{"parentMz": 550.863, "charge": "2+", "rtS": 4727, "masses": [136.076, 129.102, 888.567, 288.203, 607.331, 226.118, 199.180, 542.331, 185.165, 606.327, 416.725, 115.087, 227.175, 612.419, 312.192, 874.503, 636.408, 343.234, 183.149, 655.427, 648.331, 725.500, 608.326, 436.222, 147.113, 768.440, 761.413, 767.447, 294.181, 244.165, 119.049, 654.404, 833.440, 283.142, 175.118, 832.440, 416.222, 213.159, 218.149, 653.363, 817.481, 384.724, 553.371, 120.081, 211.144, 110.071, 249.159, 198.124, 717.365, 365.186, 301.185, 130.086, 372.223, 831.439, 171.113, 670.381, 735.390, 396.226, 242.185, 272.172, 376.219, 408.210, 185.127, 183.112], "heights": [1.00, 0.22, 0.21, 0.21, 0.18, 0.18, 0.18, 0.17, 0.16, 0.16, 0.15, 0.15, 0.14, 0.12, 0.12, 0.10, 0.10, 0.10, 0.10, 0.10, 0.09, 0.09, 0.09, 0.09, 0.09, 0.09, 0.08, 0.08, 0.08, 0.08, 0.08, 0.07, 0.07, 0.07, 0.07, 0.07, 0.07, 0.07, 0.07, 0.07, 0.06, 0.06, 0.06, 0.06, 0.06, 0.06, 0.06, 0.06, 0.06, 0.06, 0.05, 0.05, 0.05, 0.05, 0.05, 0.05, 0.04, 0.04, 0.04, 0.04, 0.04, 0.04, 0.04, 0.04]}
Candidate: VIYILVRPK
Match confidence: almost certain
Modifications: none
Bond coverage: 5 of 8
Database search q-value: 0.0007
Protein match: Fatty acyl-CoA reductase 2 (Far2, Q7TNT2)
Location: 39-47
Organism: Mus musculus
Precursor neutral mass: 1099.711 Da
Interpreted peaks: y1 +K at 147.113, y2 +P at 244.165, y5 +LVR at 612.419, y6 +I at 725.500, y7 +Y at 888.567, b2 +VI at 213.159, b3 +Y at 376.219, y1-H2O at 129.102, y1-NH3 at 130.086, a2 at 185.165, immonium Y at 136.076
Further peaks fit a co-eluting peptide: KLTPITYPQGLAM[Oxidation]AK/3 at m/z 549.98, with y2 at 218.149, b2 at 242.185, b3 at 343.234, y3 at 365.186, y4 at 436.222, b5 at 553.371, y6 at 606.327, b7 at 817.481, y8 at 831.439

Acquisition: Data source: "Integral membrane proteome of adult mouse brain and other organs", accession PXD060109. The biological material was derived from Mus musculus. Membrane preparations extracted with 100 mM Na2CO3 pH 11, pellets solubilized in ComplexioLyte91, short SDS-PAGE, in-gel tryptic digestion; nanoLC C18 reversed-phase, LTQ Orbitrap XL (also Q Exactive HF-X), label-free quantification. The sample: genotype: wild type; material: intestine; extract: integral membrane fraction (carbonate-extracted); time: adult. Protease for the digest: trypsin.